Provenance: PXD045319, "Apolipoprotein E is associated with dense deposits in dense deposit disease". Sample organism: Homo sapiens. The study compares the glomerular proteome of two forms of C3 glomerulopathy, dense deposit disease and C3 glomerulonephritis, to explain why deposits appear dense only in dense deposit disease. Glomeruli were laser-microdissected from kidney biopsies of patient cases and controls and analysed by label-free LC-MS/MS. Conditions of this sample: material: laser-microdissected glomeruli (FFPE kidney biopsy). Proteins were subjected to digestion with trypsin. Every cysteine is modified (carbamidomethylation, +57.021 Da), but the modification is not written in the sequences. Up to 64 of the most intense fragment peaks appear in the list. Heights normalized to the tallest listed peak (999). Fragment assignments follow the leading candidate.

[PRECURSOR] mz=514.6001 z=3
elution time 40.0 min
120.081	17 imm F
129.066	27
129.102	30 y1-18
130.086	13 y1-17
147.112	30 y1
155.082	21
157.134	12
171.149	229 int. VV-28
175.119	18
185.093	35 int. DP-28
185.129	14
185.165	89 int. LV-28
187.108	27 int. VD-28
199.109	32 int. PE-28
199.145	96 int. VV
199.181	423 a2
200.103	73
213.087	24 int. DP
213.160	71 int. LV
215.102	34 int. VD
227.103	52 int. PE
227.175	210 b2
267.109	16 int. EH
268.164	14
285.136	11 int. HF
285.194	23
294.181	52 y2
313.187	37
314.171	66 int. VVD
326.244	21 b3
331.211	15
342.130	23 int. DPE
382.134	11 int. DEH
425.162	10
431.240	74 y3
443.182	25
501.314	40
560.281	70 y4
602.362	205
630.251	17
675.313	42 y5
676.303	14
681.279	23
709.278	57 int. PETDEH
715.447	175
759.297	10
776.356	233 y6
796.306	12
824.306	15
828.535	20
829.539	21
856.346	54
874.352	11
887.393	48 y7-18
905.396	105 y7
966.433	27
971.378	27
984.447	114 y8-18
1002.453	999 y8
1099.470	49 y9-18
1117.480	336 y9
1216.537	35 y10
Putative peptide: LLVVDPETDEHFK (0.99)
Modified residues: none; Elemental formula: C70H108N16O23; Calculated monoisotopic mass: 1540.7773 Da; Intensity explained: 80%; Backbone bonds with an ion: 11 of 12; Precursor neutral mass: 1540.778 Da
Further peaks fit a co-eluting peptide: GAALITAVGVR, 2+, precursor 514.32. Ions: 129.07: b2, 175.12: y1, 200.10: b3, 313.19: b4, 331.21: y3, 501.31: y5, 602.36: y6, 715.45: y7, 828.54: y8